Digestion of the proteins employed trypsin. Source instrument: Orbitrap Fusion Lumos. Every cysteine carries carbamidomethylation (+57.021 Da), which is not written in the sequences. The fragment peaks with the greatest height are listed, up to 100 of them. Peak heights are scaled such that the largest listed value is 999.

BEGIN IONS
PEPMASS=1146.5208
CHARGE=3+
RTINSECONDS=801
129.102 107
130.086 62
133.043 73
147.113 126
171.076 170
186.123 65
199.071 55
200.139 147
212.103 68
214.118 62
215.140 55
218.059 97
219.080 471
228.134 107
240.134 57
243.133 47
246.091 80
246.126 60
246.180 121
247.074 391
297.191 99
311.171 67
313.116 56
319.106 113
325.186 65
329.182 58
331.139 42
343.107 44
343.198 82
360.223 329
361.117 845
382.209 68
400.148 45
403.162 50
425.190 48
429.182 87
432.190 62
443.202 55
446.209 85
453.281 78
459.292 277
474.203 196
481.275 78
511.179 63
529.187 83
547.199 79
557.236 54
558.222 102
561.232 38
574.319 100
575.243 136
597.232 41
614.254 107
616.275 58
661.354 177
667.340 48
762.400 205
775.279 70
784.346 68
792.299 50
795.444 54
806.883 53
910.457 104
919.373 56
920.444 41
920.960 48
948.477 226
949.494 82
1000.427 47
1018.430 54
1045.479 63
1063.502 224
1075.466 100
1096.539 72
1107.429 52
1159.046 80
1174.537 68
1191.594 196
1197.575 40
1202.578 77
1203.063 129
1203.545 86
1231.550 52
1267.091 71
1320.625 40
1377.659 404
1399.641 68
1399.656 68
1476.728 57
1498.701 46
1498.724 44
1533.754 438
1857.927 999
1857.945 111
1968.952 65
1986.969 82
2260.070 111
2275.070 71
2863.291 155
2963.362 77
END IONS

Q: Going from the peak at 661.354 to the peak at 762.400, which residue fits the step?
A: Spacing 101.046 -> threonine (T), residue mass 101.048.

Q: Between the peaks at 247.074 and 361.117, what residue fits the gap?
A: The gap is 114.043, which matches asparagine (N), residue mass 114.043.

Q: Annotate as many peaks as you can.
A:
1857.927: y18
361.117: b3
219.080: a2
1533.754: y14
1377.659: y12
247.074: b2
360.223: y3
459.292: y4
948.477: y8
1063.502: y9
762.400: y7
1191.594: y10
474.203: b4
661.354: y6
2863.291: y28
200.139: int(NL-CO)
575.243: b5
147.113: y1
246.180: y2
319.106: int(TGC)
2260.070: y22
614.254: b6-H2O
228.134: int(NL)
129.102: y1-H2O
558.222: b5-NH3
574.319: y5
218.059: int(GC)
1986.969: y19
343.198: y3-NH3
246.091: int(MN)
1159.046: y23^2
481.275: int(PGGIGV)
133.043: immonium C(cam)
1267.091: y25^2
775.279: b7-NH3
212.103: int(PGG)
382.209: int(PGGIG)
311.171: int(NLT-H2O)
1968.952: y19-H2O
186.123: int(VN-CO)
325.186: int(PGGI)
130.086: y1-NH3
432.190: int(LTGC)
214.118: int(VN)
329.182: int(NLT)
1476.728: y13
215.140: int(LT)
557.236: b5-H2O
403.162: int(CLE)
792.299: b7
920.960: y18-NH3^2
243.133: int(LE)
343.107: b3-H2O

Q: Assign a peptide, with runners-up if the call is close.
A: DMNLTGCLESGGSEEPGGIGVGEKDWTSDVNVK
ID confidence: 0.99

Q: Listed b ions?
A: b2, b3, b4, b5 and b7.

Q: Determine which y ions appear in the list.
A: y1, y2, y3, y4, y5, y6, y7, y8, y9, y10, y12, y13, y14, y18, y19, y22, y23, y25 and y28.

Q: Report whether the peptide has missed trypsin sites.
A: Cleavage did not occur after K24; the total is 1.